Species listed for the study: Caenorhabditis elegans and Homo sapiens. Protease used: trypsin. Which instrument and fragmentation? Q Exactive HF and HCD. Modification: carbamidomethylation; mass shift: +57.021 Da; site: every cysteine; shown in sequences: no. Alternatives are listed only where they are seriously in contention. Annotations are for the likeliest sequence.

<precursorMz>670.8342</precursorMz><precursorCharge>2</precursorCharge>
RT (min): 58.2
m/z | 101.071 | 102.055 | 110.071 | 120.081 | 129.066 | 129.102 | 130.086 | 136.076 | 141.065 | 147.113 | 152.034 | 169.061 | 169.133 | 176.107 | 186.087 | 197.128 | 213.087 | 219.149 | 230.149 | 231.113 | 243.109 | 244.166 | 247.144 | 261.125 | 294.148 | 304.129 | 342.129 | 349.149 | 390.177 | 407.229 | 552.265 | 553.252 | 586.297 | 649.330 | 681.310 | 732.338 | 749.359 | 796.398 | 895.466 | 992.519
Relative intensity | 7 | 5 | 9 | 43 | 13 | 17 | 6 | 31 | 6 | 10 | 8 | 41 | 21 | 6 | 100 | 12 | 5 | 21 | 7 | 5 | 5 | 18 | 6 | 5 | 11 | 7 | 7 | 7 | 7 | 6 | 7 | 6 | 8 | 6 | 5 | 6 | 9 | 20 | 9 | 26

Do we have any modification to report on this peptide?
No, none to report.

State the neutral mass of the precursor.
1339.654 Da, which is the difference m/z − 1.00728 multiplied by 2.

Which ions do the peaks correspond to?
147.113 = y1 +K; 244.166 = y2 +P; 407.229 = y3 +Y; 649.330 = y5 +NQ; 796.398 = y6 +F; 895.466 = y7 +V; 992.519 = y8 +P; 186.087 = b2 +GQ; 349.149 = b3 +Y; 129.102 = y1-18; 130.086 = y1-17; 169.061 = b2-17; 169.133 = int PV-28; 197.128 = int PV; 219.149 = int VF-28; 243.109 = int NQ; 247.144 = int VF; 261.125 = int YP; 390.177 = int FNQ; 586.297 = int PVFNQ; 749.359 = int PVFNQY; 101.071 = Q immonium; 120.081 = F immonium; 136.076 = Y immonium

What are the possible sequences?
GQYPVFNQYPK
Confidence in the match: very high, 99%
Alternatives: n/a

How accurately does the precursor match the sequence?
The theoretical m/z is 670.8353, which gives an error of -1.7 ppm.

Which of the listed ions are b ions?
b2 and b3.

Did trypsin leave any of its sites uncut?
No.

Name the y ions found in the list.
y1, y2, y3, y5, y6, y7 and y8.